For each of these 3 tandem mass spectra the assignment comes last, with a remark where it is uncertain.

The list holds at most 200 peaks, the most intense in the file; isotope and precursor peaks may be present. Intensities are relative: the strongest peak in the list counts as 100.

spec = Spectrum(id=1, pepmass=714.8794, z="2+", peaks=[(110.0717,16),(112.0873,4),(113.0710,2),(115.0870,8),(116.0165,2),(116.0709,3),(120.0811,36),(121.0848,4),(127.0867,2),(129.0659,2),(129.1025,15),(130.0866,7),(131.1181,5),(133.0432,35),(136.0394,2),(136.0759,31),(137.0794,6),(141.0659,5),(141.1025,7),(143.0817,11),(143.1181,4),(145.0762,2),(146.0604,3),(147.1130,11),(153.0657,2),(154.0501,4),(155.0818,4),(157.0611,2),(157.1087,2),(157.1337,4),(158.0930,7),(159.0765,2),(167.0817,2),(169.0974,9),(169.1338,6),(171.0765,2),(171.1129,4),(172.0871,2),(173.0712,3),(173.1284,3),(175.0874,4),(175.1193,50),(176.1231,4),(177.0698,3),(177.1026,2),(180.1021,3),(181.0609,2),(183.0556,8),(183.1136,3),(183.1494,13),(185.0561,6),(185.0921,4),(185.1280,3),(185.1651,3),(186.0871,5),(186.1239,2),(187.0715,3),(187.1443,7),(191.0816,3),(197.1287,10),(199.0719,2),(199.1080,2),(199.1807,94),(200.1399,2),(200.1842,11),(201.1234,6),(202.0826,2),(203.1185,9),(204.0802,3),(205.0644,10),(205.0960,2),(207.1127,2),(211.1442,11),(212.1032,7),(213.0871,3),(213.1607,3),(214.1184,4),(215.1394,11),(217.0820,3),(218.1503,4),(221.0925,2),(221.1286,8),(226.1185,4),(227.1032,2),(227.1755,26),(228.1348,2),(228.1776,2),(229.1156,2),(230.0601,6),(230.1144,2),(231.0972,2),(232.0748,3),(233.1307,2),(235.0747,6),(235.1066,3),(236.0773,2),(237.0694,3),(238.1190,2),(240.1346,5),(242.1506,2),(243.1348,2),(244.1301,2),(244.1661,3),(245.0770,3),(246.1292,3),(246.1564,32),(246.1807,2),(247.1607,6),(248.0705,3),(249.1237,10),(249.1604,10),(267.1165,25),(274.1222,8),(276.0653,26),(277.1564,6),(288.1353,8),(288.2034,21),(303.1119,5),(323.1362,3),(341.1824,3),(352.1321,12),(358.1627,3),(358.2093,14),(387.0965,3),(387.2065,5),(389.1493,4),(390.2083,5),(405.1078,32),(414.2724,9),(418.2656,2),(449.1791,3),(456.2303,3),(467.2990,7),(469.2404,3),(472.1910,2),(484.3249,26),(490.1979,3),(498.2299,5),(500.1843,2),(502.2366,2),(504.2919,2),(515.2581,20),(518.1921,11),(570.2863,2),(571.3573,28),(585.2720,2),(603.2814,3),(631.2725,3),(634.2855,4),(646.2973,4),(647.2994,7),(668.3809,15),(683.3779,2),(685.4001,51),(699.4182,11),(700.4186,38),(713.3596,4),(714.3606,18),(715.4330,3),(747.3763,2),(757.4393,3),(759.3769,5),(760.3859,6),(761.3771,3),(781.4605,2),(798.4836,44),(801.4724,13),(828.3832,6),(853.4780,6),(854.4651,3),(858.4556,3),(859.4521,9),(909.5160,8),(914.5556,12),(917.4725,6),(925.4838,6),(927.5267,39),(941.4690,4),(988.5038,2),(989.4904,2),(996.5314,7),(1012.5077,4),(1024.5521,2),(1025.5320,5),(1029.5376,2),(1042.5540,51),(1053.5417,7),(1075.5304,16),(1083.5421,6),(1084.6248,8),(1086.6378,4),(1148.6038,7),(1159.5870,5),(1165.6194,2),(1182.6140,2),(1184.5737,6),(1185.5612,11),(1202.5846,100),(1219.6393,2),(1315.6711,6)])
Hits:
1. IIC(cam)DELNSPVLR: 0.50
2. ILC(cam)DELNSPVLR: 0.50
The sequence fits with Ile and with Leu.
Observed mass: 1427.744 Da
Ion assignments for the first candidate:
m/z 1202.5846: y10
m/z 199.1807: a2
m/z 685.4001: y6
m/z 1042.5540: y9
m/z 175.1193: y1
m/z 798.4836: y7
m/z 927.5267: y8
m/z 133.0432: immonium C(cam)
m/z 405.1078: int(C(cam)DE)
m/z 571.3573: y5
m/z 227.1755: b2
m/z 484.3249: y4
m/z 276.0653: int(C(cam)D)
m/z 288.2034: y2
m/z 1185.5612: y10-NH3
m/z 215.1394: int(EL-CO)
m/z 200.1842: a2 iso1
m/z 518.1921: int(IC(cam)DE)
m/z 197.1287: int(PV)
m/z 274.1222: int(IC(cam))
m/z 909.5160: y8-H2O
m/z 158.0930: y1-NH3
m/z 467.2990: y4-NH3
m/z 169.1338: int(PV-CO)
m/z 1315.6711: y11
m/z 1184.5737: y10-H2O
m/z 387.2065: b3
m/z 1025.5320: y9-NH3
m/z 185.0921: int(SP)
m/z 112.0873: immonium R-NH3
m/z 176.1231: y1 iso1
m/z 389.1493: int(IC(cam)D)
m/z 603.2814: a5
m/z 248.0705: int(C(cam)D-CO)
m/z 631.2725: b5
m/z 245.0770: int(DE)
m/z 185.1651: int(VL-CO)
m/z 358.1627: int(DEL)
m/z 217.0820: int(DE-CO)
m/z 387.0965: int(C(cam)DE-H2O)
m/z 213.1607: int(VL)
m/z 246.1292: int(IC(cam)-CO)
m/z 228.1776: b2 iso1
m/z 228.1348: int(LN)
m/z 167.0817: int(SP-H2O)
m/z 502.2366: b4
m/z 200.1399: int(LN-CO)
m/z 1024.5521: y9-H2O
m/z 157.1087: y1-H2O
m/z 243.1348: int(EL)
m/z 202.0826: int(NS)
m/z 781.4605: y7-NH3

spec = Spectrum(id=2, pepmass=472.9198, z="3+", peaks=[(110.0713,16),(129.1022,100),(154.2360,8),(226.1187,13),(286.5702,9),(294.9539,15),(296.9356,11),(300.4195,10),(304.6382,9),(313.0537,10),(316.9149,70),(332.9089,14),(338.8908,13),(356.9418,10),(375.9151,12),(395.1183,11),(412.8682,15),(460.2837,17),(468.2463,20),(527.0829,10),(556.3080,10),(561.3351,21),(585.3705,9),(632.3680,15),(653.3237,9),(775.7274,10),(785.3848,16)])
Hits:
1. KLENANDATANKK: 0.90
Monoisotopic mass: 1415.7369 Da; Observed mass: 1415.738 Da
Ion assignments:
m/z 129.1022: y1-H2O
m/z 561.3351: y5
m/z 468.2463: b4-NH3
m/z 460.2837: y4
m/z 785.3848: b7
m/z 632.3680: y6
m/z 556.3080: b5
m/z 653.3237: b6-NH3

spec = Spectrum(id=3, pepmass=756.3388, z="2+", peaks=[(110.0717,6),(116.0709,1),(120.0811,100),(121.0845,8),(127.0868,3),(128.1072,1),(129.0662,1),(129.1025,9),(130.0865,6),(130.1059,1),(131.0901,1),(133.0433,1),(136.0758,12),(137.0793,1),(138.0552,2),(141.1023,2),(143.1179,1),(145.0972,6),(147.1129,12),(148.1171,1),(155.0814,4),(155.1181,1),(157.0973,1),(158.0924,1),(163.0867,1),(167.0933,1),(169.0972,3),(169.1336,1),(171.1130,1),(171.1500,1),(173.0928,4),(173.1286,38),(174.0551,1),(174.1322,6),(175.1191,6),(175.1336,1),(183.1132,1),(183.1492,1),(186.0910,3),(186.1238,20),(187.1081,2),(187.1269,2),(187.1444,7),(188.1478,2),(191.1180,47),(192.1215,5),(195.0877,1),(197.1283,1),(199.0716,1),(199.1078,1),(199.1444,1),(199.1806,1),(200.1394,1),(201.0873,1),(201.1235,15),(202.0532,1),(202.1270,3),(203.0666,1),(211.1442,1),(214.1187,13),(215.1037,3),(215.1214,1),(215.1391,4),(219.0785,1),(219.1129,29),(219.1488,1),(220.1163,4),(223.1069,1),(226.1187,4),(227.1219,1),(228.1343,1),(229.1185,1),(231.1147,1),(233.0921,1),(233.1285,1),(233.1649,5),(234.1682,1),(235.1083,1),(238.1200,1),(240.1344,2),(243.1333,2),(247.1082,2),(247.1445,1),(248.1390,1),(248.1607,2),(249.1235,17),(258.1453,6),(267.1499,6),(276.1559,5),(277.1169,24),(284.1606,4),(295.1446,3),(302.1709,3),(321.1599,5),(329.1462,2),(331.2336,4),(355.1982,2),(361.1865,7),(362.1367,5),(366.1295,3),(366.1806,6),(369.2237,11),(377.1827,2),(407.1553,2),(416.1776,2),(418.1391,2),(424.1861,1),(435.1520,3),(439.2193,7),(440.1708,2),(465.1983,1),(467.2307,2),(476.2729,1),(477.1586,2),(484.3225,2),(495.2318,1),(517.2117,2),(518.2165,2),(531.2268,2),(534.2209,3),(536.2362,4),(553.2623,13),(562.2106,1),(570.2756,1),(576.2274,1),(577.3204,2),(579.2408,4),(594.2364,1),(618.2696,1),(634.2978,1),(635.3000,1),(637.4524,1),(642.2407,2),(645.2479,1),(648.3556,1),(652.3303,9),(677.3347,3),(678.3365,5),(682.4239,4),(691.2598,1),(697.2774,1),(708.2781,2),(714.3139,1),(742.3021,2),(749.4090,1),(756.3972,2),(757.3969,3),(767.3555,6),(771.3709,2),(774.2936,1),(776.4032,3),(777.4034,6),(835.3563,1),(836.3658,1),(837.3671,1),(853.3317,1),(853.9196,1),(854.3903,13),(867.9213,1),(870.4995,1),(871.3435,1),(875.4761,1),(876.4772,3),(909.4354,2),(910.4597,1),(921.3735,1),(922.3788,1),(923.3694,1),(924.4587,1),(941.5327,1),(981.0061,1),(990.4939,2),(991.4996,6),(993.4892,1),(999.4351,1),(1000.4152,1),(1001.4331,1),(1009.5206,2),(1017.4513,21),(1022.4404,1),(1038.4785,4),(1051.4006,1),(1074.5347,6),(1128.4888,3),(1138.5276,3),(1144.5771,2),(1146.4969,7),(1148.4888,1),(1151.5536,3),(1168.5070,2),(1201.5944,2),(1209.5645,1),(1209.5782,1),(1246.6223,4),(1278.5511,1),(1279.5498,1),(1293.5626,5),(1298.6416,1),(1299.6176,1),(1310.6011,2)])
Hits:
1. AFFEYSDVNYEK: 0.99
Monoisotopic mass: 1510.6616 Da; Observed mass: 1510.663 Da
Ion assignments:
m/z 120.0811: immonium F
m/z 191.1180: a2
m/z 219.1129: b2
m/z 277.1169: int(FE)
m/z 1017.4513: y8
m/z 186.1238: int(VN-CO)
m/z 249.1235: int(FE-CO)
m/z 553.2623: y4
m/z 854.3903: y7
m/z 214.1187: int(VN)
m/z 147.1129: y1
m/z 136.0758: immonium Y
m/z 129.1025: y1-H2O
m/z 652.3303: y5
m/z 121.0845: immonium F iso1
m/z 439.2193: y3
m/z 1146.4969: y9
m/z 130.0865: y1-NH3
m/z 366.1806: b3
m/z 258.1453: y2-H2O
m/z 767.3555: y6
m/z 267.1499: int(FF-CO)
m/z 276.1559: y2
m/z 192.1215: a2 iso1
m/z 1293.5626: y10
m/z 536.2362: y4-NH3
m/z 220.1163: b2 iso1
m/z 295.1446: int(FF)
m/z 366.1295: int(YSD)
m/z 1128.4888: y9-H2O
m/z 215.1037: int(DV)
m/z 329.1462: int(DVN)
m/z 407.1553: int(NYE)
m/z 416.1776: int(SDVN)
m/z 187.1081: int(DV-CO)
m/z 187.1269: int(VN-CO) iso1
m/z 377.1827: int(VNY)
m/z 424.1861: int(FFE)
m/z 465.1983: int(YSDV)
m/z 148.1171: y1 iso1
m/z 837.3671: y7-NH3
m/z 215.1214: int(VN) iso1
m/z 203.0666: int(SD)
m/z 130.1059: y1-H2O iso1
m/z 137.0793: immonium Y iso1
m/z 999.4351: y8-H2O
m/z 635.3000: y5-NH3
m/z 131.0901: y1-NH3 iso1

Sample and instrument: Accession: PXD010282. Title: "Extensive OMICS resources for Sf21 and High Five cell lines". Species in the dataset: Spodoptera frugiperda and Trichoplusia ni. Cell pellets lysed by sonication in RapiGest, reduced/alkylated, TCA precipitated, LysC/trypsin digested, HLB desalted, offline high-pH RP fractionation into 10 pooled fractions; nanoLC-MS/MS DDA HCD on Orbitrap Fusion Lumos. Enzyme used for proteolysis: trypsin. Multiply charged fragments may be listed at their singly charged m/z, since the data were charge-deconvoluted.